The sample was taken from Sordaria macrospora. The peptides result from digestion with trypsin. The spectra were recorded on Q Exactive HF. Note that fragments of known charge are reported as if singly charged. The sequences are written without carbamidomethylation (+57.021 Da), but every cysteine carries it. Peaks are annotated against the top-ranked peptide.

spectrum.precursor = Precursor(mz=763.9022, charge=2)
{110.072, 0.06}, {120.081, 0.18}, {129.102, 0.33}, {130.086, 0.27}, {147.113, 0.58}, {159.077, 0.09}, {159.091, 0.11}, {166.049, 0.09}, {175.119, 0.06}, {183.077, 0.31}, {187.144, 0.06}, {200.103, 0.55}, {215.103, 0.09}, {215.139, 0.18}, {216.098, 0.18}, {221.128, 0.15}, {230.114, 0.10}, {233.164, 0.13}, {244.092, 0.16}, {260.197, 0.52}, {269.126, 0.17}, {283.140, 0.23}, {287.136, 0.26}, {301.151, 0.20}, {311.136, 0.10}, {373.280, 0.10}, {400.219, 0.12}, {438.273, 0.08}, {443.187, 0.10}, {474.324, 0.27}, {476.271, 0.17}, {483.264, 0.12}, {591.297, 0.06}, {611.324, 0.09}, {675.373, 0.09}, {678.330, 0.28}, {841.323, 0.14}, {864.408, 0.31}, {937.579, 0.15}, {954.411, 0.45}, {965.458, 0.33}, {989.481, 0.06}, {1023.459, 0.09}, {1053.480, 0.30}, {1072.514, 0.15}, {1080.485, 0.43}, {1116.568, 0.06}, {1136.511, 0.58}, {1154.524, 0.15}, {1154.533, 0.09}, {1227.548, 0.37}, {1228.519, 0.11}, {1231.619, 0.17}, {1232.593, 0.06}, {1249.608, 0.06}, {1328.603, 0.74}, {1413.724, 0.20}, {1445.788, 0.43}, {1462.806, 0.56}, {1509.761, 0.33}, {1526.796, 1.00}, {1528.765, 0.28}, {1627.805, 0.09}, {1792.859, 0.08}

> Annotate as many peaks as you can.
[(147.113, "y_1 +K"), (260.197, "y_2 +I"), (373.280, "y_3 +L"), (474.324, "y_4 +T"), (937.579, "y_8"), (215.103, "b_2 +[+42.0106]-AT"), (443.187, "b_4 +NN"), (841.323, "b_7 +M[+15.9949]HN"), (954.411, "b_8 +L"), (1053.480, "b_9 +V"), (1154.524, "b_10 +T"), (129.102, "y_1-H2O"), (130.086, "y_1-NH3"), (311.136, "b_3-H2O"), (989.481, "b_9-CH4SO"), (1136.511, "b_10-H2O"), (1249.608, "b_11-H2O"), (301.151, "a_3"), (1526.796, "parent"), (110.072, "immonium H")]

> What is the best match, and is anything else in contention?
#1 [+42.0106]-ATNNM[+15.9949]HNLVTLIK 99%